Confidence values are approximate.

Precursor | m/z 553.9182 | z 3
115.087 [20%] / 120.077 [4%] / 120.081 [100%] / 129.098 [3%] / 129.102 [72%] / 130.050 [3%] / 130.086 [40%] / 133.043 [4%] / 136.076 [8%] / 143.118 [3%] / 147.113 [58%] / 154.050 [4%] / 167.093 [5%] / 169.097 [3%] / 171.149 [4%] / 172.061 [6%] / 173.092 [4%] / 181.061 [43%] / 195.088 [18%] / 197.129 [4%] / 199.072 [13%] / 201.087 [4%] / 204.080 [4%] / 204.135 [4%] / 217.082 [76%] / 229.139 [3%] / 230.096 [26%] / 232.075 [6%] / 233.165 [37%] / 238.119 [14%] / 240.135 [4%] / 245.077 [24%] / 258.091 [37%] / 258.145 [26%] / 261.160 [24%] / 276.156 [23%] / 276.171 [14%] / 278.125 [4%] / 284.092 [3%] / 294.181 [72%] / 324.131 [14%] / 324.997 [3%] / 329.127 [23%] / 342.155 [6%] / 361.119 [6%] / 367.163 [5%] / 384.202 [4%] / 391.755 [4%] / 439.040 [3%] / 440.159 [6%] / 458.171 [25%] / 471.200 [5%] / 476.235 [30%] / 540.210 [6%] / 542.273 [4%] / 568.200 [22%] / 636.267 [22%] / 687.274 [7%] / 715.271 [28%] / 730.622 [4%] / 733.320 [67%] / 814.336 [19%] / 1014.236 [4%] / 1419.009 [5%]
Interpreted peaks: 120.081 immonium F | 217.082 a(2) | 129.102 y(1)-H2O | 733.320 y(6) | 147.113 y(1) | 130.086 y(1)-NH3 | 258.091 int(PC[+57.0215]) | 476.235 y(4) | 715.271 b(6) | 230.096 int(PC[+57.0215]-CO) | 258.145 y(2)-H2O | 458.171 int(PC[+57.0215]AE) | 245.077 b(2) | 329.127 int(PC[+57.0215]A) | 276.156 y(2) | 636.267 y(5) | 568.200 b(5) | 814.336 b(7) | 195.088 int(GH) | 324.131 int(Q[+0.9840]GH) | 687.274 a(6) | 361.119 int(C[+57.0215]AE) | 232.075 int(C[+57.0215]A) | 342.155 int(GHF) | 367.163 y(6)++ | 167.093 int(GH-CO) | 471.200 int(Q[+0.9840]GHF) | 133.043 immonium C(cam) | 384.202 int(HFV) | 173.092 int(AE-CO) | 204.080 int(C[+57.0215]A-CO) | 201.087 int(AE)
Candidate sequences: {"DEQ[+0.9840]GHFVLPC[+57.0215]AEEK": "strong"}
Formula: C71H106N18O26S
Observed mass: 1658.733 Da

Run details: Proteins were digested with trypsin. The instrument was Q Exactive, and the fragmentation method was HCD.